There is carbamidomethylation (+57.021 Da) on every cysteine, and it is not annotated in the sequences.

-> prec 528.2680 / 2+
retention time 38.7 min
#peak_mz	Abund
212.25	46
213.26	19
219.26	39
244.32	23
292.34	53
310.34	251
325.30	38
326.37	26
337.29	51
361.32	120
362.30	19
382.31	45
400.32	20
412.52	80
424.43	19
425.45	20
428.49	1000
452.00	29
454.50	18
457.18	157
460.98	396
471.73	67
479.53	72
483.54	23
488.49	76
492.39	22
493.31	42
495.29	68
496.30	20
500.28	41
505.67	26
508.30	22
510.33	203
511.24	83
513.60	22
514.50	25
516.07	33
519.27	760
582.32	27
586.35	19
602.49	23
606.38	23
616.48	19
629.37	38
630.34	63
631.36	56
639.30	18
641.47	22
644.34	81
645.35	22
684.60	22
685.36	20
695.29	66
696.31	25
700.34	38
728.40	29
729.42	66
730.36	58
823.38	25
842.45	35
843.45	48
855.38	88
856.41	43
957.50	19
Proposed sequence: ISPNPADWR
Confidence: 0.75
Next best: anything else (0.25)
Peak labels:
m/z 361.32: y2 +WR
m/z 644.34: y5 +PAD
m/z 855.38: y7 +PN
m/z 428.49: y7^2+
m/z 412.52: b4
m/z 695.29: b7 +PAD
m/z 492.39: b5-NH3
m/z 519.27: parent-H2O^2+
m/z 362.30: y2 M+1
m/z 645.35: y5 M+1
m/z 696.31: b7 M+1
m/z 856.41: y7 M+1

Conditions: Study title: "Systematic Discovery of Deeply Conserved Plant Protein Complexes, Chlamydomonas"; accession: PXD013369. Sample origin: Chlamydomonas reinhardtii. Sample conditions: run type: fraction series; material: whole cells; fraction: 50. Digestion protease: trypsin. Fragmentation: CID. The fragment scans are low resolution (about ±0.5 m/z).